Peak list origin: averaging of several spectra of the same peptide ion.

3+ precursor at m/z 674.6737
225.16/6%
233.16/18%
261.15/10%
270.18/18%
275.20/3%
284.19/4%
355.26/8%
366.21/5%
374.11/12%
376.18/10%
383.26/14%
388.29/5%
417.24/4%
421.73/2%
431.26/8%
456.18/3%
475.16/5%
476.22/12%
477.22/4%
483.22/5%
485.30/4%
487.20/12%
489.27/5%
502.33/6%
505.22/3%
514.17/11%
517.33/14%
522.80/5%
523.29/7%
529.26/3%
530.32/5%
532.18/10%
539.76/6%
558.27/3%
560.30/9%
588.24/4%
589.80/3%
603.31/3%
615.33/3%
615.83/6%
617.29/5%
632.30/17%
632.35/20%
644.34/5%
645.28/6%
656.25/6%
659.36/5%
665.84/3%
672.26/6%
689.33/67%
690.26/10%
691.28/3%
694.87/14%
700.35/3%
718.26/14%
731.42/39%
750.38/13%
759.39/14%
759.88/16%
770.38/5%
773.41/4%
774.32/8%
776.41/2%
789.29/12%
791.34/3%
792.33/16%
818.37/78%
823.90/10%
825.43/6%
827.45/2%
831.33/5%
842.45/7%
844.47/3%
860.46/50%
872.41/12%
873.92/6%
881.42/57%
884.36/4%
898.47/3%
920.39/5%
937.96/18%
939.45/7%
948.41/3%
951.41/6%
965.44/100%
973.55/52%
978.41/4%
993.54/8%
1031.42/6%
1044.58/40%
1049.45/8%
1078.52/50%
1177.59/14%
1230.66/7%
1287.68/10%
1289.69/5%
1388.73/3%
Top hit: FLDEETGWALEVDELKK
Estimated confidence: 99%
Not ruled out: n/a
PTMs: none | Chemical formula: C92H140N20O31 | Calculated mass: 2020.9993 Da | Share of listed intensity explained: 46% | Stretches of unproven order: none
Peak assignments: 233.16 [a2], 261.15 [b2], 275.20 [y2], 366.21 [y6²⁺], 374.11 [int DEE], 376.18 [b3], 388.29 [y3], 421.73 [y7-H2O²⁺], 475.16 [int DEET], 487.20 [int LDEE], 505.22 [b4], 517.33 [y4], 522.80 [y9²⁺], 615.33 [y5-NH3], 615.83 [y10²⁺], 632.35 [y5], 644.34 [y11²⁺], 694.87 [y12²⁺], 731.42 [y6], 750.38 [y13-H2O²⁺], 759.39 [y13²⁺], 759.88 [y13²⁺+i], 774.32 [b7-H2O], 792.33 [b7], 823.90 [y14²⁺], 842.45 [y7-H2O], 860.46 [y7], 872.41 [y15-H2O²⁺], 881.42 [y15²⁺], 937.96 [y16²⁺], 973.55 [y8], 978.41 [b8], 1031.42 [b9-H2O], 1044.58 [y9], 1049.45 [b9], 1230.66 [y10], 1287.68 [y11], 1388.73 [y12]

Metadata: The sample derives from Zea mays. Frag. method: CID.